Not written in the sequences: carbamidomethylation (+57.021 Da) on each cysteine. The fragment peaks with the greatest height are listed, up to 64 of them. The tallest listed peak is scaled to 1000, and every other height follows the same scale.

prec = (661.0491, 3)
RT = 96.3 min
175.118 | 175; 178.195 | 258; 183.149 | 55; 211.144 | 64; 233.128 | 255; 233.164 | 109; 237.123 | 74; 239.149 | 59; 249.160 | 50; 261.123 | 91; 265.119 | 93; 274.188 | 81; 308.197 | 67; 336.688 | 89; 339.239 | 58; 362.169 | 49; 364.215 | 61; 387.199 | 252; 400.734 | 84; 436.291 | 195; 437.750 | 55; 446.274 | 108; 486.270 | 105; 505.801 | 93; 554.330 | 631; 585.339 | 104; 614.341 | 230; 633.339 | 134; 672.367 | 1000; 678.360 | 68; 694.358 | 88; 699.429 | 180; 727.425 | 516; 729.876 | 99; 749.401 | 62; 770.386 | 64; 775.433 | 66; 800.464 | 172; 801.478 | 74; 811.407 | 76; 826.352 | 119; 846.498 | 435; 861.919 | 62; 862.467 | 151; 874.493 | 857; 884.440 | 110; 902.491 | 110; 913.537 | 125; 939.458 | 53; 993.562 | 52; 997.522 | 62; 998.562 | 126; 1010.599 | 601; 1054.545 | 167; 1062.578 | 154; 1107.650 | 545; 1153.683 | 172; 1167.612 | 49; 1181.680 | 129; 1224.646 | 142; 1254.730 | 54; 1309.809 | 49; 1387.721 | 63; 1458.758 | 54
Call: VRFPNLFPPLKPETVAR
How sure: 0.99
Close rivals: n/a
Mods: none
Elemental formula: C94H149N25O22
Precursor mass error: -2.7 ppm
Share of listed intensity explained: 66%
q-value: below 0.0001
From protein: Short-chain dehydrogenase/reductase 3 (DHRS3, O75911)
Protein positions: 232-248
Precursor neutral mass: 1980.125 Da
Residues the ladder does not order: V1-N5, P12-E13, T14-A16
Fragment ions: 175.12 = y1, 183.15 = internal PL-CO, 211.14 = internal PL, 239.15 = b2-NH3, 308.20 = internal PPL, 336.69 = y6++, 339.24 = internal PLK, 364.22 = b6++, 400.73 = y7++, 436.29 = internal PPLK, 437.75 = b7++, 446.27 = y4, 486.27 = b8++, 505.80 = y9++, 554.33 = y10++, 614.34 = b5, 672.37 = y6, 699.43 = a6, 727.43 = b6, 800.46 = y7, 846.50 = a7, 874.49 = b7, 913.54 = y8, 993.56 = y9-NH3, 1010.60 = y9, 1107.65 = y10, 1153.68 = a10, 1181.68 = b10, 1254.73 = y11

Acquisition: Organism: Homo sapiens. Protease used: trypsin. Mass spectrometer: Orbitrap Fusion Lumos.